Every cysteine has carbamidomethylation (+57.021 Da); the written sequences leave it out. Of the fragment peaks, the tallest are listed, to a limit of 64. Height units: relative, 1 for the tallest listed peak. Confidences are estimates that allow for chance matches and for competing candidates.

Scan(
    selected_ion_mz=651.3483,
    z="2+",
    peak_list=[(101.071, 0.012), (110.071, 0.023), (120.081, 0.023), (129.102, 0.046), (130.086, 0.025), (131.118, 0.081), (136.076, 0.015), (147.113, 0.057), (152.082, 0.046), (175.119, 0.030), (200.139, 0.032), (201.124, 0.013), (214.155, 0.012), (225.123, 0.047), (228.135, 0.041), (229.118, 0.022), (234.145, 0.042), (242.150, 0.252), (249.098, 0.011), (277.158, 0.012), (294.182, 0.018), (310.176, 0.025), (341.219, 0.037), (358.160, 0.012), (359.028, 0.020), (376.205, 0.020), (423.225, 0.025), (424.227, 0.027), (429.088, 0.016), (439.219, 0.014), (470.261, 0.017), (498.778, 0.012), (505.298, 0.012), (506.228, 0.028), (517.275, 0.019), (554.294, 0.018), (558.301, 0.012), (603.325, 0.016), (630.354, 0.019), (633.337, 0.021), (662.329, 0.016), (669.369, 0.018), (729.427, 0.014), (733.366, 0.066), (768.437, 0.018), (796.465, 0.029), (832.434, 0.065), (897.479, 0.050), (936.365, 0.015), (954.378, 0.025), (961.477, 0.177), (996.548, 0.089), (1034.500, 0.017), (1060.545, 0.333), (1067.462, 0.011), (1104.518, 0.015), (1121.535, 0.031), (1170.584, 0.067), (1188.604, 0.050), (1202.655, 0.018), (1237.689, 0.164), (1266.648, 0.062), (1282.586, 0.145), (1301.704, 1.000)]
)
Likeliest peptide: LQVEVARPM(ox)DK
How sure: 99%
Calculated monoisotopic mass: 1300.6809 Da
Share of listed intensity explained: 41%
Backbone bonds with an ion: 8 of 10
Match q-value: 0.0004
Neutral mass: 1300.682 Da
Labelled peaks: y9+ (1060.545); b2+ (242.150); y8+ (961.477); y9-CH4SO+ (996.548); y10-H2O+ (1170.584); y6+ (733.366); y7+ (832.434); y1+ (147.113); y8-CH4SO+ (897.479); y10+ (1188.604); b2-NH3+ (225.123); y1-H2O+ (129.102); b3+ (341.219); b7+ (796.465); y4+ (506.228); y1-NH3+ (130.086); y7-CH4SO+ (768.437); y6-CH4SO+ (669.369); b4+ (470.261); y5+ (662.329); a2+ (214.155); Q immonium (101.071)

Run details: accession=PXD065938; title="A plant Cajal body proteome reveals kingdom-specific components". The origin of the sample is Nicotiana benthamiana. Sample conditions: material: leaf nuclear fractions and isolated Cajal bodies; extract: fluorescence-activated sorted nuclei and particles, crosslink reversed; method: label-free, Orbitrap Exploris 480, top20 HCD; pooled peak list. Cleavage enzyme: trypsin. Fragment peaks have been charge-reduced to 1+ wherever their charge could be determined.